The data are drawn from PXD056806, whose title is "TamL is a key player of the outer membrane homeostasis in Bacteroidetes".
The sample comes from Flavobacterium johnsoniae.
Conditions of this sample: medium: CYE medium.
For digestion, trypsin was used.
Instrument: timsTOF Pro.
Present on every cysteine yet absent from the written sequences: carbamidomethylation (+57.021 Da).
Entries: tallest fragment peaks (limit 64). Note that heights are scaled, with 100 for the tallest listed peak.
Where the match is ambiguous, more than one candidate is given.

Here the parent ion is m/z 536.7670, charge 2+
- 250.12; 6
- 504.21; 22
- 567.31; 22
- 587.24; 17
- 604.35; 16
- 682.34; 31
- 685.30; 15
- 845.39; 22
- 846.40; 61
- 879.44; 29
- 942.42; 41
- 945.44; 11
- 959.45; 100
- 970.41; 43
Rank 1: LNYDYKEK (0.99)
PTMs: none | Explained intensity: 49% | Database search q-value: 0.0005 | Source protein: TonB-linked outer membrane protein, SusC/RagA family (SAMN05444388_101374, A0A1M5GE35) | Location: 596-603 | Neutral mass: 1071.519 Da | Order not fixed by the main ion series: Y5-K8
Assigned peaks: y4 567.31 | y5 682.34 | y6 845.39 | y7-NH3 942.42 | y7 959.45